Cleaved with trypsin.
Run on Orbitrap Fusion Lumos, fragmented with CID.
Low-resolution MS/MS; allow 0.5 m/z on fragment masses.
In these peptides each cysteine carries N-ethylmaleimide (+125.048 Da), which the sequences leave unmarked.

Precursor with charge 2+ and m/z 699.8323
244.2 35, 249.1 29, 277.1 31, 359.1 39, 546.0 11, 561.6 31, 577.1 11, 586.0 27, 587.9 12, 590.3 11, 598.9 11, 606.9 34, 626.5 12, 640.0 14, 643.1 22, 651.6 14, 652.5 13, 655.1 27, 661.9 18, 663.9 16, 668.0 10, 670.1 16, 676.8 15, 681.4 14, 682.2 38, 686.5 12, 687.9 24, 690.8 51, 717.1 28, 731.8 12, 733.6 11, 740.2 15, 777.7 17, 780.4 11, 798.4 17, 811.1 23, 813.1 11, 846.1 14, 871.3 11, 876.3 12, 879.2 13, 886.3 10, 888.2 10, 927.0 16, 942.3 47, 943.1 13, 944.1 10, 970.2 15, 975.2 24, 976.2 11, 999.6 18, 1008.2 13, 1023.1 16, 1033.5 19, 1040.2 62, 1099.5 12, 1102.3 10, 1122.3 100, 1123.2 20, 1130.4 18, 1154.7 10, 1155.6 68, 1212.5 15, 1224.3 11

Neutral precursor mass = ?
1397.650 Da [(m/z − 1.00728) × 2].

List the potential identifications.
1. LYFEEMNIDPK, 99%

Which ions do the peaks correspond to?
1122.3 -> y9 | 1155.6 -> b9 | 1040.2 -> b8 | 690.8 -> p-H2O++ | 359.1 -> y3 | 682.2 -> b5 | 244.2 -> y2 | 561.6 -> y9++ | 277.1 -> b2 | 249.1 -> a2 | 717.1 -> y6 | 586.0 -> y5 | 975.2 -> y8 | 1123.2 -> y9 isotope | 846.1 -> y7 | 976.2 -> y8 isotope | 813.1 -> b6

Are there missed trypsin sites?
There are none.

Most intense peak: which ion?
The peak at m/z 1122.3 belongs to y9, i.e. the last 9 residues (FEEMNIDPK), charge 1+.

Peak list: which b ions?
b2, b5, b6, b8 and b9.

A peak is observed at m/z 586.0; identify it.
What appears at m/z 586.0 is y5, namely the last 5 residues (NIDPK), charge 1+.